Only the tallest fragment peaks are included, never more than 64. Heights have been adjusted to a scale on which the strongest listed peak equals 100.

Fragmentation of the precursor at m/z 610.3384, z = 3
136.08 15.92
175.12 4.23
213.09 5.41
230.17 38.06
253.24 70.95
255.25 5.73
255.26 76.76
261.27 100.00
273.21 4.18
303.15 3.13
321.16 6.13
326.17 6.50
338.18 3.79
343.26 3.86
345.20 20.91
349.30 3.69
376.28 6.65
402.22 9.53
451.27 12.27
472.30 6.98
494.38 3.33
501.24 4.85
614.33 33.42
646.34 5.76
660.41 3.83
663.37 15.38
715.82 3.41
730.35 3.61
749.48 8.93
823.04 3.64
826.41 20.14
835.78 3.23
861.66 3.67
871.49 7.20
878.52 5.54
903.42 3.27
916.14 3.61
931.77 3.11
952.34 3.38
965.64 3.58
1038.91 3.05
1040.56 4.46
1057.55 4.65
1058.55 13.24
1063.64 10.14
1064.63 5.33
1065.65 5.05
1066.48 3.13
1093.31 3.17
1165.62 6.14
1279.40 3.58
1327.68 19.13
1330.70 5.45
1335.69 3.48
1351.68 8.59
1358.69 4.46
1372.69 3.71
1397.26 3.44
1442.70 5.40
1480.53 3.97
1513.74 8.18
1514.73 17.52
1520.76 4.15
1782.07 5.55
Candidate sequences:
  (+229.16)-DGPFK(+229.16)PDIYRY (very strong)
Formula: C81[13C]8H131N17[15N]2O22
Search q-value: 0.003
Protein: Adenosylhomocysteinase (MGAL_10B091492, A0A8B6DSL8)
Position in protein: 423-433
Organism: Mytilus galloprovincialis
Ions assigned: 338.18 y2 | 501.24 y3 | 614.33 y4 | 826.41 y6 | 345.20 b1 | 402.22 b2 | 646.34 b4 | 321.16 y2-NH3 | 136.08 imm Y | 230.17 intact tag

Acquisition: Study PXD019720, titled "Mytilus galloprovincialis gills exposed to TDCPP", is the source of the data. The sample under study is from Mytilus galloprovincialis. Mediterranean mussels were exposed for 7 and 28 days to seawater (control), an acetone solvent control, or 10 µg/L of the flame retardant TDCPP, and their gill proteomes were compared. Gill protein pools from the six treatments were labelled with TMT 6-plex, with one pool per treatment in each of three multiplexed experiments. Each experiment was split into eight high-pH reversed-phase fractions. Sample details: run type: fraction series; material: gills; mixed conditions: control, solvent control (acetone) and TDCPP 10 µg/L at 7 and 28 days; extract: high pH reversed-phase peptide fraction; fraction: fraction 5. Digestion of the proteins employed trypsin. Recorded on LTQ Orbitrap Elite.